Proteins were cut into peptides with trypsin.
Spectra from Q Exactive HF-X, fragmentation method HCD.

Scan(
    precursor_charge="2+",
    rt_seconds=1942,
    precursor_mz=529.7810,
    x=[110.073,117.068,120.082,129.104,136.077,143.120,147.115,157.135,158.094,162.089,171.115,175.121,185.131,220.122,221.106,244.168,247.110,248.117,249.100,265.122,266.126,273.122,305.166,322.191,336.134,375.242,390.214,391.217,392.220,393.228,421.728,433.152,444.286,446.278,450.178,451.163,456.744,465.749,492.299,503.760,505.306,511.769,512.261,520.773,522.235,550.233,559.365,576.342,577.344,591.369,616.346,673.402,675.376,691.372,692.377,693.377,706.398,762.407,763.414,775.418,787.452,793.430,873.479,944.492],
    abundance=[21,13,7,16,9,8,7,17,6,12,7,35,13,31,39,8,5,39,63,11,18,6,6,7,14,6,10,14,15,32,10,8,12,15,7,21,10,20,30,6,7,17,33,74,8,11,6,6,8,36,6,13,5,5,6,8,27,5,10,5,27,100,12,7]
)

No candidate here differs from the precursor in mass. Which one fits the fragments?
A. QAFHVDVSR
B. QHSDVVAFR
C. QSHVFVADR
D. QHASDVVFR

It is B, QHSDVVAFR. Counting the matched b and y ions gives 2 for A, 9 for B, 3 for C and 5 for D.

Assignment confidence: 0.99
Fragment annotation: 175.121 = y1, 322.191 = y2, 393.228 = y3, 492.299 = y4, 591.369 = y5, 706.398 = y6, 793.430 = y7, 465.749 = y8^2+, 266.126 = b2, 158.094 = y1-NH3, 305.166 = y2-NH3, 775.418 = y7-H2O, 456.744 = y8-H2O^2+, 248.117 = b2-H2O, 249.100 = b2-NH3, 336.134 = b3-NH3, 450.178 = b4-H2O, 451.163 = b4-NH3, 550.233 = b5-NH3, 520.773 = precursor-H2O^2+, 143.120 = internal VA-CO, 171.115 = internal VA, 110.073 = Imm-H, 120.082 = Imm-F